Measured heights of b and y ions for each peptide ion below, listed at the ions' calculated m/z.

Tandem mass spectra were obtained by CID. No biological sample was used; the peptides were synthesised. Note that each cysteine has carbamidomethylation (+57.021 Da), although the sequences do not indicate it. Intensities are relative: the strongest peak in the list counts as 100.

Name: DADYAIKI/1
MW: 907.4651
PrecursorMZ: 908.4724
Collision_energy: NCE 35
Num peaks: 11
260.197 2 y2
302.098 4 b3
373.281 12 y3
444.318 9 y4
465.162 11 b4
536.199 100 b5
607.381 28 y5
649.283 70 b6
722.408 6 y6
777.378 7 b7
793.445 17 y7

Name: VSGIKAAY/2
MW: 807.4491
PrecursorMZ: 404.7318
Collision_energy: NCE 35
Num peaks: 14
182.081 23 y1
187.108 39 b2
226.629 3 y4²⁺
253.118 2 y2
311.682 2 y6²⁺
355.198 3 y7²⁺
357.213 5 b4
452.250 11 y4
485.308 1 b5
556.345 2 b6
565.334 4 y5
622.356 100 y6
627.382 33 b7
709.388 35 y7

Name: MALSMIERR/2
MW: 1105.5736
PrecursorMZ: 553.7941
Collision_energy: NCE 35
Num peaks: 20
175.119 49 y1
203.085 22 b2
287.177 4 y4²⁺
316.169 16 b3
331.220 100 y2
352.697 8 y5²⁺
396.213 18 y6²⁺
403.201 18 b4
452.755 31 y7²⁺
460.263 6 y3
466.738 4 b8²⁺
488.274 20 y8²⁺
534.241 12 b5
573.347 10 y4
647.326 8 b6
704.387 31 y5
776.368 20 b7
791.419 10 y6
904.503 8 y7
932.469 45 b8

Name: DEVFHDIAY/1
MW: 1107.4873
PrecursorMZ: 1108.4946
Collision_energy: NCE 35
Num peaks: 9
366.202 2 y3
618.288 11 y5
628.273 16 b5
743.299 62 b6
765.357 10 y6
856.384 93 b7
864.425 5 y7
927.421 100 b8
993.468 6 y8

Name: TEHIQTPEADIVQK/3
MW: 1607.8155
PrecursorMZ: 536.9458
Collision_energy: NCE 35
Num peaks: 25
275.171 2 y2
301.679 1 y5²⁺
337.198 5 y6²⁺
355.677 9 b6²⁺
374.240 6 y3
404.203 2 b7²⁺
450.245 100 y8²⁺
468.725 13 b8²⁺
481.241 3 b4
487.324 5 y4
500.769 13 y9²⁺
504.243 9 b9²⁺
561.757 2 b10²⁺
602.351 12 y5
609.299 13 b5
618.299 5 b11²⁺
621.340 1 y11²⁺
667.833 3 b12²⁺
673.388 19 y6
689.870 3 y12²⁺
710.347 38 b6
731.862 7 b13²⁺
802.430 7 y7
899.483 15 y8
936.442 2 b8

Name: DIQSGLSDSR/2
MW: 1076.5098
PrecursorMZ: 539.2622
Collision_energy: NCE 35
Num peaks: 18
175.119 2 y1
229.118 23 b2
262.151 17 y2
357.177 33 b3
377.178 20 y3
425.207 98 y8²⁺
444.209 27 b4
464.210 68 y4
481.749 5 y9²⁺
501.230 10 b5
577.294 25 y5
614.314 45 b6
634.315 48 y6
701.346 14 b7
721.348 100 y7
816.373 9 b8
849.406 53 y8
903.405 2 b9

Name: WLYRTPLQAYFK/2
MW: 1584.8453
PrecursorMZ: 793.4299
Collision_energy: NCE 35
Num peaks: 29
294.181 29 y2
300.171 6 b2
409.221 2 b6²⁺
433.742 2 y7²⁺
457.245 28 y3
463.234 5 b3
465.763 4 b7²⁺
484.266 2 y8²⁺
528.282 23 y4
529.793 22 b8²⁺
562.317 4 y9²⁺
565.311 49 b9²⁺
619.335 20 b4
643.848 24 y10²⁺
646.843 29 b10²⁺
656.340 16 y5
700.390 17 y11²⁺
720.383 34 b5
769.424 11 y6
817.436 3 b6
866.477 29 y7
930.520 24 b7
967.525 19 y8
1058.578 49 b8
1123.626 6 y9
1129.615 72 b9
1286.689 14 y10
1292.679 100 b10
1439.747 43 b11

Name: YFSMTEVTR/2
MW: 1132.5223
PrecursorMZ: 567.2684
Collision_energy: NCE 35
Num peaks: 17
175.119 2 y1
276.167 3 y2
311.139 30 b2
375.235 5 y3
398.171 14 b3
412.203 1 y7²⁺
485.737 6 y8²⁺
504.278 11 y4
529.212 9 b4
605.325 57 y5
630.259 4 b5
736.366 15 y6
759.302 4 b6
823.398 100 y7
858.370 5 b7
959.418 1 b8
970.466 5 y8

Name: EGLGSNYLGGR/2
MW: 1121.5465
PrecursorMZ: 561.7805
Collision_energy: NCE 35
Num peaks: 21
175.119 4 y1
187.071 5 b2
232.140 15 y2
283.158 2 y5²⁺
289.162 100 y3
300.155 6 b3
340.180 2 y6²⁺
357.177 3 b4
402.246 74 y4
412.206 6 y8²⁺
444.209 3 b5
468.749 27 y9²⁺
497.259 4 y10²⁺
565.309 3 y5
679.352 42 y6
721.315 4 b7
766.384 33 y7
823.406 58 y8
834.399 6 b8
891.421 1 b9
936.490 2 y9

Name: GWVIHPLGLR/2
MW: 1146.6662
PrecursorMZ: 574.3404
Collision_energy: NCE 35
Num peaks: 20
175.119 3 y1
244.108 26 b2
278.184 1 y5²⁺
288.203 4 y2
343.176 37 b3
345.224 5 y3
346.714 14 y6²⁺
403.256 15 y7²⁺
452.790 34 y8²⁺
456.261 7 b4
458.309 11 y4
545.830 6 y9²⁺
555.361 100 y5
593.319 37 b5
692.420 86 y6
803.456 4 b7
805.504 42 y7
860.478 2 b8
904.573 11 y8
973.562 4 b9

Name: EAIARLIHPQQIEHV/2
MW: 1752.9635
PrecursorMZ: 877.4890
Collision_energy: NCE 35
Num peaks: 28
255.145 3 y2
384.188 3 y3
497.272 4 y4
541.309 5 b5
565.327 1 b10²⁺
607.338 5 y10²⁺
625.330 3 y5
629.357 5 b11²⁺
654.393 7 b6
685.389 1 y11²⁺
685.899 6 b12²⁺
720.907 3 y12²⁺
750.420 27 b13²⁺
753.389 4 y6
767.477 39 b7
777.449 1 y13²⁺
812.968 12 y14²⁺
818.950 62 b14²⁺
850.442 87 y7
904.536 100 b8
987.501 25 y8
1001.589 2 b9
1100.585 2 y9
1129.648 8 b10
1213.669 3 y10
1257.706 9 b11
1370.790 14 b12
1499.833 19 b13

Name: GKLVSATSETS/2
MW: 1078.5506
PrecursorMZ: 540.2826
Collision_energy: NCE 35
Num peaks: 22
186.124 6 b2
207.098 14 y2
299.208 4 b3
329.200 1 b7²⁺
336.140 3 y3
372.716 2 b8²⁺
398.276 100 b4
423.172 19 y4
437.237 3 b9²⁺
485.308 16 b5
487.761 87 b10²⁺
511.772 2 y10²⁺
524.220 30 y5
556.345 35 b6
595.257 14 y6
657.393 41 b7
682.289 87 y7
744.425 8 b8
781.357 6 y8
873.468 36 b9
894.441 10 y9
974.515 21 b10

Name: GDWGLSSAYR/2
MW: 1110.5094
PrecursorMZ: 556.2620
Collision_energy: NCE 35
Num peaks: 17
175.119 3 y1
338.182 16 y2
359.135 6 b3
409.219 14 y3
416.156 13 b4
470.238 71 y8²⁺
496.251 33 y4
527.751 3 y9²⁺
529.241 71 b5
583.283 100 y5
616.273 21 b6
696.367 22 y6
703.305 7 b7
753.389 39 y7
774.342 9 b8
937.405 6 b9
939.468 3 y8

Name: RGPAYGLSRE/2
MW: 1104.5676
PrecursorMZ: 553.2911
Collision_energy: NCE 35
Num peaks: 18
214.130 6 b2
304.162 6 y2
382.220 21 b4
391.194 9 y3
401.714 6 b8²⁺
446.730 6 y8²⁺
475.241 3 y9²⁺
479.764 100 b9²⁺
504.278 6 y4
545.283 91 b5
561.299 18 y5
602.305 32 b6
715.389 79 b7
724.362 21 y6
795.400 6 y7
802.421 47 b8
892.452 44 y8
949.474 71 y9